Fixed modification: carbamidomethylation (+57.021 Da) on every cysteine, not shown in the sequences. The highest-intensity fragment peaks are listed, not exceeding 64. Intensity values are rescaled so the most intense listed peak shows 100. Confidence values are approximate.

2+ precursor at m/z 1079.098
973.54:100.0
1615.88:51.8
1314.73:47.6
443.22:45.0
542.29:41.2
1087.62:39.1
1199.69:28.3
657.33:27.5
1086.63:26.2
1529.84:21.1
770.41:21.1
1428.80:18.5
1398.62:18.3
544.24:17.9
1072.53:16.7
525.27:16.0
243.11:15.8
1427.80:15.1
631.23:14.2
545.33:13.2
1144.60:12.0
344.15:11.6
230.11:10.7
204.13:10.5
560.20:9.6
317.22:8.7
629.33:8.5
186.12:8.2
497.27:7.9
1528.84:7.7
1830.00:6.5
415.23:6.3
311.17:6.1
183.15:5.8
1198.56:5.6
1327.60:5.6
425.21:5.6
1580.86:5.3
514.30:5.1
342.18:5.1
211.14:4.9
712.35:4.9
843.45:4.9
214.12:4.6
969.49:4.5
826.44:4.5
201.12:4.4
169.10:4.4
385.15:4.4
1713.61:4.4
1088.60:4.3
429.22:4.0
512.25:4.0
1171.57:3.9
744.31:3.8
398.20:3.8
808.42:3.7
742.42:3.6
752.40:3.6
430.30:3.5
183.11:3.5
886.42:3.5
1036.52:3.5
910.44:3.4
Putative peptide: VTQNVSTLDILPTMVDLIGK, probability 0.99
Modified residues: none | Molecular formula: C95H165N23O31S | Calculated monoisotopic mass: 2156.1763 Da | Intensity explained: 71% | Protein's organism: Sordaria macrospora | Precursor neutral mass: 2156.181 Da | Order taken from the database: V1-T2, Q3-N4, P12-V15, G19-K20
Labelled peaks: {"183.11": "b2-H2O", "183.15": "int. LP-CO", "186.12": "y2-H2O", "201.12": "b2", "204.13": "y2", "211.14": "int. LP", "214.12": "int. NV", "230.11": "int. TQ", "243.11": "int. QN", "311.17": "b3-H2O", "317.22": "y3", "342.18": "int. QNV", "344.15": "int. TQN", "415.23": "a4", "425.21": "b4-H2O", "429.22": "int. PTMV", "430.30": "y4", "443.22": "b4", "514.30": "a5", "525.27": "b5-NH3", "542.29": "b5", "544.24": "int. PTMVD", "545.33": "y5", "629.33": "b6", "657.33": "int. PTMVDL", "712.35": "b7-H2O", "826.44": "b8-NH3", "843.45": "b8", "973.54": "y9", "1086.63": "y10", "1199.69": "y11", "1314.73": "y12", "1427.80": "y13", "1428.80": "y13 iso1", "1528.84": "y14", "1615.88": "y15"}

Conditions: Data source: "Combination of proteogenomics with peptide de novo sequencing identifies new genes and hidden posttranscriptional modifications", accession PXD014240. Sample organism: Sordaria macrospora. Digestion: trypsin.